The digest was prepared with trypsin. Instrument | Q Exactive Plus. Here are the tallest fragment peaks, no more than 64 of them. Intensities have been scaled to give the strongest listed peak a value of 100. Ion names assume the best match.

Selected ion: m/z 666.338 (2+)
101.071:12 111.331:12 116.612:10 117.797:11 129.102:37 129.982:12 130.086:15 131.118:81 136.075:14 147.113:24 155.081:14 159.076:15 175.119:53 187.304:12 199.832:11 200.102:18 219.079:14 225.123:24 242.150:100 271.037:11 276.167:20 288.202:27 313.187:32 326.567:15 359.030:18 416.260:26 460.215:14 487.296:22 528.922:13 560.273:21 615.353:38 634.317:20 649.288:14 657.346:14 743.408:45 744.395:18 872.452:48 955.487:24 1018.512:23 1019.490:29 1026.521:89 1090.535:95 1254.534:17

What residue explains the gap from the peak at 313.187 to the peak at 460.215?
The observed gap, 147.028, agrees with the residue mass of methionine (M) with oxidation, 147.035.

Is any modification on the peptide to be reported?
Yes. Mods: oxidation on M4.

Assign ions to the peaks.
b2 242.150; y9 1090.535; y1 175.119; y7 872.452; y6 743.408; y5 615.353; b3 313.187; y8 1019.490; y2 288.202; y3 416.260; y8-CH4SO 955.487; b2-NH3 225.123; y4 487.296; QA internal 200.102; AM(ox) internal 219.079; b4 460.215; immonium Q 101.071

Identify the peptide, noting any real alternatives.
* LQAM(ox)EQQAQLR | 0.99